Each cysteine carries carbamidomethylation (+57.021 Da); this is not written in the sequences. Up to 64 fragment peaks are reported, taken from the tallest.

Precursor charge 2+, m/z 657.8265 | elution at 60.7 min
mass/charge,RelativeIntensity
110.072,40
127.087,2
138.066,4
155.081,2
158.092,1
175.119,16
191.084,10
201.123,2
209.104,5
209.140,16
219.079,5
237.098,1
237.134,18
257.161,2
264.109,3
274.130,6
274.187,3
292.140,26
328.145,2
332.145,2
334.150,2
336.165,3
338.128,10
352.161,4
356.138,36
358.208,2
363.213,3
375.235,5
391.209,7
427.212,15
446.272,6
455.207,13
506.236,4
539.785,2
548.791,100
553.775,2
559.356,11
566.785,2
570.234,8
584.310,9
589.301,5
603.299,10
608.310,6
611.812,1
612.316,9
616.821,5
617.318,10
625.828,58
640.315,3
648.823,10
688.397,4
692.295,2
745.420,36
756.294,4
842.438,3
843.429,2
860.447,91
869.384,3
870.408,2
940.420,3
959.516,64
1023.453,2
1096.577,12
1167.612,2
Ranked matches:
  M(ox)AHVDGELATVR [0.99]
Mods: oxidation on M1; Theoretical neutral mass: 1313.6398 Da; Mass error: -1.0 ppm; Cleavages seen: 11 of 11
Assignments:
imm. H: 110.072
b2-CH4SO: 155.081
y1-NH3: 158.092
y1: 175.119
a2: 191.084
int(TV): 201.123
int(AH): 209.104
int(HV-CO): 209.140
b2: 219.079
int(HV): 237.134
y2-NH3: 257.161
y2: 274.187
b3-CH4SO: 292.140
a3: 328.145
b3-H2O: 338.128
int(HVD): 352.161
b3: 356.138
y3-NH3: 358.208
y3: 375.235
b4-CH4SO: 391.209
a4: 427.212
y4: 446.272
b4: 455.207
b5-CH4SO: 506.236
y10-H2O++: 539.785
y10++: 548.791
y5: 559.356
b5: 570.234
y11++: 584.310
prec-CH4SO++: 625.828
prec-H2O++: 648.823
y6: 688.397
b7-CH4SO: 692.295
y7: 745.420
b7: 756.294
y8-H2O: 842.438
y8: 860.447
b8: 869.384
b9: 940.420
y9: 959.516
b10-H2O: 1023.453
y10: 1096.577
y11: 1167.612

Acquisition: Source organism: Homo sapiens. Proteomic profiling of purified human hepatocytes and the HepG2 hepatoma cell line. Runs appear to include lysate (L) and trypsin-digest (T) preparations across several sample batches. Sample details: method: Q Exactive, LC-MS/MS. The peptides come from proteins digested with trypsin. Fragmentation | HCD.